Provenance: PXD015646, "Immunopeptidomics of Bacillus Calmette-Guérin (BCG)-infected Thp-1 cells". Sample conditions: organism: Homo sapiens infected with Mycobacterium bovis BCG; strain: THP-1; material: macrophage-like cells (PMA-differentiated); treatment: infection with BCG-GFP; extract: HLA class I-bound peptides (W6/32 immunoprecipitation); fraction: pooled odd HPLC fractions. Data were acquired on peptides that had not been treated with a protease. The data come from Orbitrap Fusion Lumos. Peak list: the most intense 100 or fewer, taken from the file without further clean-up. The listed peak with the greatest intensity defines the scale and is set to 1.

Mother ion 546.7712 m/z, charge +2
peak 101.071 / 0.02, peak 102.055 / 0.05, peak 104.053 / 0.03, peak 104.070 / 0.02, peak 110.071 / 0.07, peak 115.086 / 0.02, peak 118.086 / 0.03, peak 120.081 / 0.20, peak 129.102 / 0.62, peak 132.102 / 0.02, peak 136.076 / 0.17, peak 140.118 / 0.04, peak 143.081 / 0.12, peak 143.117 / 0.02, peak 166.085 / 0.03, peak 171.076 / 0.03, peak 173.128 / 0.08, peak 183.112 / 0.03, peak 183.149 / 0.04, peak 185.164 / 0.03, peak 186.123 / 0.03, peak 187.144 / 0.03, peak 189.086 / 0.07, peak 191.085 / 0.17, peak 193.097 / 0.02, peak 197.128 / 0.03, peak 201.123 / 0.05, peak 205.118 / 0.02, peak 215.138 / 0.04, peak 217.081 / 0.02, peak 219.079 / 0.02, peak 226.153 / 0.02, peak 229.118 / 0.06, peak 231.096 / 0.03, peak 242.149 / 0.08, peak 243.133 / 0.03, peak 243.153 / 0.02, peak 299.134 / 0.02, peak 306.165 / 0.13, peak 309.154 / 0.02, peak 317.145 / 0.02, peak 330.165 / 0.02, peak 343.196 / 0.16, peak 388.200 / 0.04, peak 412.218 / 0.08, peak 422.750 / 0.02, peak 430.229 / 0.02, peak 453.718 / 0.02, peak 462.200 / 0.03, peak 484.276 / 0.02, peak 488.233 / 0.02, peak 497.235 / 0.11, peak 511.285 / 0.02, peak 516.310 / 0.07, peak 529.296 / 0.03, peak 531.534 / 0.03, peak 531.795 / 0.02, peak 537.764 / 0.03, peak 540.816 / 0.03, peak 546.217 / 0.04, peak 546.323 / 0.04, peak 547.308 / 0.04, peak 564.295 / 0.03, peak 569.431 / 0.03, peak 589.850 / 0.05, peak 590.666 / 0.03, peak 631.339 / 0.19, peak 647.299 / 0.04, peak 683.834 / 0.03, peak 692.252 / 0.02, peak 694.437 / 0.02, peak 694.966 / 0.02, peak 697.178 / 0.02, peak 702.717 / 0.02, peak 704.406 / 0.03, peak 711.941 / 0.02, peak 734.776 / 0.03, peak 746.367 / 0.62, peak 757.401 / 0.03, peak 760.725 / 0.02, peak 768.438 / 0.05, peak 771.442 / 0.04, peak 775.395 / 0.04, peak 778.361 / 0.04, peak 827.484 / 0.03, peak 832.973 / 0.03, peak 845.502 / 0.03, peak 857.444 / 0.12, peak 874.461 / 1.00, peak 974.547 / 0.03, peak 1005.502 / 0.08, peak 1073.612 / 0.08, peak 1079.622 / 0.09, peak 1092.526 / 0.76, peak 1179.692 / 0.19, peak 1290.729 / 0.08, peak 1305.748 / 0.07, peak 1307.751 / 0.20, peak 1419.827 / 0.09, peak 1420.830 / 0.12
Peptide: SMKDDLERV (0.99)
Explained intensity: 39%; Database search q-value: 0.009; Measured neutral mass: 1091.528 Da; Order taken from the database: L6-R8
Fragment assignments: y7 at 874.461; precursor at 1092.526; y6 at 746.367; y5 at 631.339; a2 at 191.085; y8 at 1005.502; y4 at 516.310; immonium E at 102.055; y1 at 118.086; b4 at 462.200; precursor-18^2 at 537.764; immonium M at 104.053; b2 at 219.079; b8^2 at 488.233